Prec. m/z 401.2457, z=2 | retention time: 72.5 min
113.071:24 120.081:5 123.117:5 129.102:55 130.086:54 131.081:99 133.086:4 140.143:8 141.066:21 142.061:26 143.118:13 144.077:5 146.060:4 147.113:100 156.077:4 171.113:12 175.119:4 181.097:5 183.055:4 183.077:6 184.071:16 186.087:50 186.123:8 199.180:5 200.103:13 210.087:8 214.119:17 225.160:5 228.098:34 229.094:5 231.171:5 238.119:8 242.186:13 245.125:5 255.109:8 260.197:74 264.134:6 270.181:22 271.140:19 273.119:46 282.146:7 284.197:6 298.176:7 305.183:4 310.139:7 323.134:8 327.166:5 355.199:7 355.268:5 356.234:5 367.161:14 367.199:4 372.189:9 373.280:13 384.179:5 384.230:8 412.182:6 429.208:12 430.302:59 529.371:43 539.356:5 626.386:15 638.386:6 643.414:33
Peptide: [+57.0215]-TNVGILK (very likely)
Mods: carbamidomethylation on the N-terminus
Molecular formula: C35H64N10O11
Theoretical neutral mass: 800.4756 Da
Error: +1.6 ppm
Matched intensity: 67%
Species: Homo sapiens
Measured neutral mass: 800.477 Da
Order not fixed by the main ion series: none
Interpreted peaks:
129.10 → y1-H2O
130.09 → y1-NH3
131.08 → a1
143.12 → internal GI-CO
147.11 → y1
171.11 → internal GI
186.12 → internal NV-CO
214.12 → internal NV
242.19 → y2-H2O
245.13 → a2
255.11 → b2-H2O
260.20 → y2
270.18 → internal VGI
271.14 → internal NVG
273.12 → b2
284.20 → internal GIL
355.27 → y3-H2O
372.19 → b3
373.28 → y3
412.18 → b4-NH3
429.21 → b4
430.30 → y4
529.37 → y5
626.39 → y6-NH3
643.41 → y6

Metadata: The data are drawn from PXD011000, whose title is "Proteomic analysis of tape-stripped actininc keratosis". Material from Homo sapiens was analysed. Recorded for this sample: material: skin stratum corneum (tape strip); clinical group: normal skin. Proteolysis was carried out with trypsin. The instrument in this experiment was Q Exactive; ions were fragmented by HCD.